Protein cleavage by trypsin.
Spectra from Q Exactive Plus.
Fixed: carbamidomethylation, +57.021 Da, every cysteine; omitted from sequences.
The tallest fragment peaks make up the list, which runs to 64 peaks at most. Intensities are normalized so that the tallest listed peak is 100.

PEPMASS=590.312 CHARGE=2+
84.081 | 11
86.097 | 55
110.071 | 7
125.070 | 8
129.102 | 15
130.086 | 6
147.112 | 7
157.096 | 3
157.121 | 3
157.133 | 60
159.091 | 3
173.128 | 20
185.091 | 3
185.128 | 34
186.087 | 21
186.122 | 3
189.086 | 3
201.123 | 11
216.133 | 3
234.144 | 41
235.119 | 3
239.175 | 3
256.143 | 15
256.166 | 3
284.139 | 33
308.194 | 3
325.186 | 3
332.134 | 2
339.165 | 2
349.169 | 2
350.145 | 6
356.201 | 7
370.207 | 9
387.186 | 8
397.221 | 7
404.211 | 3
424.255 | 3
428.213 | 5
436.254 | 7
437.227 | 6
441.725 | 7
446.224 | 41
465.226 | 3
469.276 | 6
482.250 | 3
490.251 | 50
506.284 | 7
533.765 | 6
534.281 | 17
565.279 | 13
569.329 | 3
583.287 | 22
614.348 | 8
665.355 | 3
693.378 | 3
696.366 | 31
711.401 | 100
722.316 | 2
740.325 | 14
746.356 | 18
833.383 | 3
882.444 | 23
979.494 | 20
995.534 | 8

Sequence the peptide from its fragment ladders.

Converting the precursor at m/z 590.312 (2+) to neutral mass gives 1178.609 Da.

Reading the y ions from the C-terminus, with water plus a proton (19.018) as the start:
y1 147.112: +128.094 = K
y2 234.144: +87.032 = S
y3 349.169: +115.025 = D
y4 446.224: +97.055 = P
y5 583.287: +137.063 = H
y6 696.366: +113.079 = L/I
y7 882.444: +186.078 = W
y8 979.494: +97.050 = P
From the final y ion to the full peptide (MH+): 200.12 = a gap consistent with L/I + S, or T + V

From these steps alone: <200.12>PWLHPDSK. I and L are not distinguished.

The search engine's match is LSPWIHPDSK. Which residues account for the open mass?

200.12 = LS (calculated 200.116)
Its calculated mass is 1178.608 Da, and the precursor gives 1178.609.

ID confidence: very strong
Peak labels:
- imm(K-NH3), 84.081
- imm(L/I), 86.097
- imm(H), 110.071
- y(1)-H2O, 129.102
- y(1)-NH3, 130.086
- y(1), 147.112
- internal SP-CO, 157.096
- imm(W), 159.091
- a(2), 173.128
- internal SP, 185.091
- b(2), 201.123
- y(2)-H2O, 216.133
- y(2), 234.144
- internal HP, 235.119
- internal PW-CO, 256.143
- internal PW, 284.139
- y(3), 349.169
- internal HPD, 350.145
- internal PWI, 397.221
- y(4)-H2O, 428.213
- internal WIH, 437.227
- y(7) 2+, 441.725
- y(4), 446.224
- y(8) 2+, 490.251
- y(9) 2+, 533.765
- internal PWIH, 534.281
- y(5), 583.287
- y(6), 696.366
- internal PWIHPD, 746.356
- y(7), 882.444
- y(8), 979.494
Likely interfering peptide: AIANVPPIQEK, charge 2, m/z 590.34; its peaks: b(2) 185.128, b(3) 256.166, b(4) 370.207, y(3) 404.211, b(5) 469.276, y(5) 614.348, y(6) 711.401